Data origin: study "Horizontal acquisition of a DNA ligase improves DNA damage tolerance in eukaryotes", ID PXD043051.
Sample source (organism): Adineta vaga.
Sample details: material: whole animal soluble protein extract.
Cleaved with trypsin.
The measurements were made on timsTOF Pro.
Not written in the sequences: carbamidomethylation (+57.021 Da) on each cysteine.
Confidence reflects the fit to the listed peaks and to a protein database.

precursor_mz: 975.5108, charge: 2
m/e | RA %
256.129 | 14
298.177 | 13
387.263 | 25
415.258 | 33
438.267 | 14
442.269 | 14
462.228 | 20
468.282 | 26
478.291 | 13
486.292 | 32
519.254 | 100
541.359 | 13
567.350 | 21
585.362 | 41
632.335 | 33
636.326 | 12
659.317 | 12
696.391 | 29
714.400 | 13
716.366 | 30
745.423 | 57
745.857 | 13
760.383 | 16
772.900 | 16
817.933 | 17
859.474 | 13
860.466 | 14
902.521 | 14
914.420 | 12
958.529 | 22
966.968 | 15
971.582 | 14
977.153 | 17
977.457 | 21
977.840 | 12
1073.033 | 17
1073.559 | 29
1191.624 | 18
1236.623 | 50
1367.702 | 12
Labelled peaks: [(519.254, "y(5)"), (745.423, "y(7)"), (1236.623, "y(12)"), (585.362, "b(6)"), (632.335, "y(6)"), (415.258, "b(4)"), (486.292, "b(5)"), (696.391, "b(7)-H2O"), (1073.559, "y(11)"), (468.282, "b(5)-H2O"), (387.263, "a(4)"), (958.529, "y(10)"), (567.350, "b(6)-H2O"), (462.228, "y(4)"), (817.933, "y(16)²⁺"), (298.177, "b(3)-H2O"), (714.400, "b(7)")]
Interpretation: TTIVAVEYDGGVIIGADTR, 0.99
Modified residues: none
Formula: C85H140N22O30
Explained intensity: 62%
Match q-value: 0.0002
Observed mass: 1949.007 Da
Residues whose order the peaks leave open: T1-I3, G10-V12, A16-R19